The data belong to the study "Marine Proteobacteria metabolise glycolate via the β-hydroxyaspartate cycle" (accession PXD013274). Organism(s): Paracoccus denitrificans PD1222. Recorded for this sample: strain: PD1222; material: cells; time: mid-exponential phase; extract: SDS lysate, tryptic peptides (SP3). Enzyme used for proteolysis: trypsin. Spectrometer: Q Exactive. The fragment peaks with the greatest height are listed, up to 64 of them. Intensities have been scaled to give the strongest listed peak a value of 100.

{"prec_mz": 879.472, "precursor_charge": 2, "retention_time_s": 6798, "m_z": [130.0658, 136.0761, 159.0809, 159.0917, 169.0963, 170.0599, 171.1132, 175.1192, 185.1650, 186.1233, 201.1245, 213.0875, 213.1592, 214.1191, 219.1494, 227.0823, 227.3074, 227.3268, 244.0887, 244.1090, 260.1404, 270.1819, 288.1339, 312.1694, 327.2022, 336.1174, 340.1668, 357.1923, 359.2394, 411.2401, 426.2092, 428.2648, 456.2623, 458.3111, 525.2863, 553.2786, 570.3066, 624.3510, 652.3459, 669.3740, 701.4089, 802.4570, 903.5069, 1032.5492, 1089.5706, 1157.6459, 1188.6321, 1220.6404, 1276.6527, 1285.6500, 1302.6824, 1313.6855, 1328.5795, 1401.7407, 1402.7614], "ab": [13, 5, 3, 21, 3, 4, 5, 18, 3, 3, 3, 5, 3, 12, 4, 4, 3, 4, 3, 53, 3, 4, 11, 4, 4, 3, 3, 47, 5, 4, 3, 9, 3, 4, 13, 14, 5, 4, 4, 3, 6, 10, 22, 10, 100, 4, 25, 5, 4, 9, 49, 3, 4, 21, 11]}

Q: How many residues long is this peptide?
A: Residues: 16.

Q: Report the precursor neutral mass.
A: 1756.929 Da, where the mass equals 2 times (m/z − 1.00728).

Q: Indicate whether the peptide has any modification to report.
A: No, there is none to report.

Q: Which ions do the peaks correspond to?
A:
159.0917 → immonium W
171.1132 → int. GL
175.1192 → y1+
185.1650 → int. LV-CO
186.1233 → int. VN-CO
213.1592 → int. LV
214.1191 → int. VN
244.1090 → b2+
270.1819 → int. GLV
327.2022 → int. LVN
357.1923 → b3+
359.2394 → y3+
428.2648 → a4+
456.2623 → b4+
458.3111 → y4+
553.2786 → b5-NH3+
570.3066 → b5+
652.3459 → b6-NH3+
669.3740 → b6+
701.4089 → y6+
802.4570 → y7+
903.5069 → y8+
1032.5492 → y9+
1089.5706 → y10+
1188.6321 → y11+
1285.6500 → y12-NH3+
1302.6824 → y12+
1401.7407 → y13+

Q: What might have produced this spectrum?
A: WGLVNVGETTGWVALR - high, 99%

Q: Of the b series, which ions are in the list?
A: b2, b3, b4, b5 and b6.